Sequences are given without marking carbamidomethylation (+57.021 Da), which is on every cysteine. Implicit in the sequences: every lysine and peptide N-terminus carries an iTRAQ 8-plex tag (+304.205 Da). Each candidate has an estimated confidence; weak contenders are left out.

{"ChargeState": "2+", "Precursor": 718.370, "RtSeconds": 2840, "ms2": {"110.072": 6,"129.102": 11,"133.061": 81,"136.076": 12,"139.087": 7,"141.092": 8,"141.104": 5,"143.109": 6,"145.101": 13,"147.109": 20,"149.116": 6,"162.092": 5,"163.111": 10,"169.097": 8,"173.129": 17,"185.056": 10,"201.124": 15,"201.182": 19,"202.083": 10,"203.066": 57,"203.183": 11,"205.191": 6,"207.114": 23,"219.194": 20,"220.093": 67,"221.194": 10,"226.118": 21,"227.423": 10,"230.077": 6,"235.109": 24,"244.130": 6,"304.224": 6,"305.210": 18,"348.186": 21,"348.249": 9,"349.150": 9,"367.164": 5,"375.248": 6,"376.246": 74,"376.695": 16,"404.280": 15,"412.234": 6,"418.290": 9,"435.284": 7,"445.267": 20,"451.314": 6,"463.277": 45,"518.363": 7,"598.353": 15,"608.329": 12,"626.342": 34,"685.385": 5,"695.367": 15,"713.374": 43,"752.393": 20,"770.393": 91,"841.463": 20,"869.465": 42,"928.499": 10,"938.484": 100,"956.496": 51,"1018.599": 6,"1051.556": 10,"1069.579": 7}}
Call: ASYSGVSLFSN 0.99
Modifications: only the fixed ones; Chemical formula: C57[13C]7H98N15[15N]O21; Intensity explained: 75%; Bond coverage: 10 of 10; Source protein: Decorin (DCN, A0A452F311); Neutral mass: 1434.725 Da
Annotated peaks: 133.061 is y1; 220.093 is y2; 367.164 is y3; 376.246 is b1; 463.277 is b2; 626.342 is b3; 713.374 is b4; 770.393 is b5; 869.465 is b6; 956.496 is b7; 1069.579 is b8; 202.083 is y2-H2O; 203.066 is y2-NH3; 349.150 is y3-H2O; 445.267 is b2-H2O; 608.329 is b3-H2O; 695.367 is b4-H2O; 752.393 is b5-H2O; 938.484 is b7-H2O; 1051.556 is b8-H2O; 348.249 is a1; 435.284 is a2; 598.353 is a3; 685.385 is a4; 928.499 is a7; 173.129 is internal-SL-CO; 201.124 is internal-SL; 207.114 is internal-FS-CO; 226.118 is internal-SGV-H2O; 235.109 is internal-FS; 244.130 is internal-SGV; 136.076 is imm(Y); 305.210 is tag ion

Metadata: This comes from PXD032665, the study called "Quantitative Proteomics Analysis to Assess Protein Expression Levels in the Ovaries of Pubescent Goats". Taxon: Capra hircus. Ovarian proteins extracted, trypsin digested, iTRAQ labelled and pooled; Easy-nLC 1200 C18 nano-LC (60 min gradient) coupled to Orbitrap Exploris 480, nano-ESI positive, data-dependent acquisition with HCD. Experimental condition: strain: Anhui white goat; material: ovary; itraq mix: prepubertal and pubertal ovaries. Protein digestion was performed with trypsin.